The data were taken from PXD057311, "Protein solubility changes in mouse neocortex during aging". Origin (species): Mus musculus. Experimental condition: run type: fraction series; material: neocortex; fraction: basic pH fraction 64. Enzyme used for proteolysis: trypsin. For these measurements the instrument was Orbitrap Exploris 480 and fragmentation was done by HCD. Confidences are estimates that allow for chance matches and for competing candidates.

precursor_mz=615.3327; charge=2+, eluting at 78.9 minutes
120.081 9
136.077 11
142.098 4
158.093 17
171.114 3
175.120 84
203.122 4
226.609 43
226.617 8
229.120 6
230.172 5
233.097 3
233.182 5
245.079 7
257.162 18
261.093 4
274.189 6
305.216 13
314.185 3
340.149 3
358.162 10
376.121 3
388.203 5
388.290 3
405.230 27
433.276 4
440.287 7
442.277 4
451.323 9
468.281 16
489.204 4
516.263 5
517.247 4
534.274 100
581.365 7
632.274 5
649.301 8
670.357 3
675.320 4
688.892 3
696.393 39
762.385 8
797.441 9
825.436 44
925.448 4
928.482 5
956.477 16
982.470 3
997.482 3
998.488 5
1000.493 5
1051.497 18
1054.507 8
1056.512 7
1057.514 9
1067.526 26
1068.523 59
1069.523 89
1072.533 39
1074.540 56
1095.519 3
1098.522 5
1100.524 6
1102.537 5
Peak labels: 175.120 -> y1 +R; 274.189 -> y2 +V; 405.230 -> y3 +M; 534.274 -> y4 +E; 649.301 -> y5 +D; 762.385 -> y6 +L; 468.281 -> b1 +(tmtpro)-Y; 581.365 -> b2 +L; 696.393 -> b3 +D; 825.436 -> b4 +E; 956.477 -> b5 +M; 158.093 -> y1-NH3; 257.162 -> y2-NH3; 388.203 -> y3-NH3; 516.263 -> y4-H2O; 517.247 -> y4-NH3; 632.274 -> y5-NH3; 440.287 -> a1; 797.441 -> a4; 928.482 -> a5; 229.120 -> int. LD; 233.097 -> int. EM-CO; 245.079 -> int. DE; 261.093 -> int. EM; 340.149 -> int. LDE-H2O; 358.162 -> int. LDE; 376.121 -> int. DEM; 489.204 -> int. LDEM; 136.077 -> immonium Y; 305.216 -> whole tag
First choice: (tmtpro)-YLDEMVR - 0.99
PTMs: a TMTpro tag on the N-terminus
Error: +5.0 ppm
Share of listed intensity explained: 52%
Cleavages seen: 6 of 6
Protein: Trimethylguanosine synthase (Tgs1, Q923W1)
Residues: 131-137
Protein's organism: Mus musculus
Order not shown by the fragments: none